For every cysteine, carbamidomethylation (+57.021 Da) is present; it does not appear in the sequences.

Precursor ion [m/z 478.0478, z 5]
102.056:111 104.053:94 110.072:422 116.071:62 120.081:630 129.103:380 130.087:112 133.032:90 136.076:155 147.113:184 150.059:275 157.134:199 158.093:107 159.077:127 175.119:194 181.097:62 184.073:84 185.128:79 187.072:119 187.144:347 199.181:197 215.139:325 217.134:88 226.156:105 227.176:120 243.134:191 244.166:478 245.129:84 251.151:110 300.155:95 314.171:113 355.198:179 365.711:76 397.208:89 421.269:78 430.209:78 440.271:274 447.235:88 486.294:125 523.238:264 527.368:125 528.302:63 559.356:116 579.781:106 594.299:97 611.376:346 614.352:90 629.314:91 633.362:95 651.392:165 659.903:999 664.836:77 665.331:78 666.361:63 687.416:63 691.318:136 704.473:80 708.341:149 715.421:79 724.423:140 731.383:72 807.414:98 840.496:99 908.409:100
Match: NAIEHDDIHIVAVNDPFIEPK (99%)
Mods: none
Share of listed intensity explained: 36%
Bond coverage: 10 of 20
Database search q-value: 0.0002
Protein: Glyceraldehyde-3-phosphate dehydrogenase (gpd-1, P54118)
Position in protein: 20-40
Order not shown by the fragments: N1-I8, V13-D15, I18-E19
Peak labels:
147.113,y1
244.166,y2
486.294,y4
633.362,y5
365.711,y6++
908.409,b8
523.238,b9++
579.781,b10++
629.314,b11++
664.836,b12++
129.103,y1-H2O
130.087,y1-NH3
226.156,y2-H2O
355.198,y3-H2O
158.093,a2
314.171,int. AIE
102.056,E immonium
110.072,H immonium
120.081,F immonium

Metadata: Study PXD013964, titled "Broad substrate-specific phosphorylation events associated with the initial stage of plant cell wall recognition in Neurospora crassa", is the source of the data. Sample: Neurospora crassa. Peptides were generated by digestion with trypsin. The measurements were made on Q Exactive.